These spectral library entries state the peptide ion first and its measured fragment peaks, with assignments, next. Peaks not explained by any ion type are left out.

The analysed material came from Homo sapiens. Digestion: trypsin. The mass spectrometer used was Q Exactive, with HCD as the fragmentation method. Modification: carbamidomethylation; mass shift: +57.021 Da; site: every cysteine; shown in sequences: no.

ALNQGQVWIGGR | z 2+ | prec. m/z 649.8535
101.071 110 immonium Q
112.087 95 immonium R-NH3
157.133 999 a2
158.092 121 y1-NH3
175.119 619 y1
185.128 462 b2
289.161 304 y3
299.171 71 b3
402.245 196 y4
588.326 303 y5
687.395 235 y6
815.450 82 y7
872.475 380 y8
1114.567 75 y10
Confidence in the match: 0.99